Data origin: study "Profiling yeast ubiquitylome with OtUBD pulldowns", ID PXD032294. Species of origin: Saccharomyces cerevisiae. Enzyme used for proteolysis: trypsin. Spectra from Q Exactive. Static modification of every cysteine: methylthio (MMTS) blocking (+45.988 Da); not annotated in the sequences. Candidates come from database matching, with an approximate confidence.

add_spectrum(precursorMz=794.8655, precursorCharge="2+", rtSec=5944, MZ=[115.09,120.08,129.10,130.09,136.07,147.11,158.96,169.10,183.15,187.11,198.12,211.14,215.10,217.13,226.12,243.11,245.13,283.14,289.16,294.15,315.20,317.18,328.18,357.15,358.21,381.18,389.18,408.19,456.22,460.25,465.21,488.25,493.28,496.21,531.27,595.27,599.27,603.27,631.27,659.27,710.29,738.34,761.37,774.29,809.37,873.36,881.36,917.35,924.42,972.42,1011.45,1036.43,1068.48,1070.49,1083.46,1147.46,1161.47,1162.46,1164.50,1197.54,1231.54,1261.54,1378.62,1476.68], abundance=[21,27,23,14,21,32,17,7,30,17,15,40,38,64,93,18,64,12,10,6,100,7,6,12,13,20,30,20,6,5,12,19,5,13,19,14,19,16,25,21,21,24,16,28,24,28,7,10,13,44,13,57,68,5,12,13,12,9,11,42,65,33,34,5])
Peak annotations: [(147.11, "y_1+ +K"), (294.15, "y_2+ +M[+15.9949]"), (381.18, "y_3+ +S"), (496.21, "y_4+ +D"), (659.27, "y_5+ +Y"), (774.29, "y_6+ +D"), (873.36, "y_7+ +V"), (1036.43, "y_8+ +Y"), (1164.50, "y_9+ +Q"), (1261.54, "y_10+ +P"), (631.27, "y_10++"), (215.10, "b_2+ +VD"), (328.18, "b_3+ +L"), (129.10, "y_1-H2O+"), (130.09, "y_1-NH3+"), (317.18, "y_3-CH4SO+"), (595.27, "y_5-CH4SO+"), (809.37, "y_7-CH4SO+"), (972.42, "y_8-CH4SO+"), (1147.46, "y_9-NH3+"), (1197.54, "y_10-CH4SO+"), (599.27, "y_10-CH4SO++"), (1378.62, "b_12-CH4SO+"), (187.11, "a_2+"), (389.18, "internal PQY"), (488.25, "internal PQYV"), (603.27, "internal PQYVD"), (136.07, "imm. Y")]
Peptide call: VDLPQYVDYDSM[+15.9949]K
Assignment confidence: 99%
Also possible: -
Mods: oxidation on M12 | Theoretical neutral mass: 1587.7127 Da | Matched intensity: 42% | Backbone bonds with an ion: 11 of 12 | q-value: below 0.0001 | Protein match: E3 ubiquitin-protein ligase RSP5 (RSP5, P39940) | Position in protein: 781-793 | Organism: Saccharomyces cerevisiae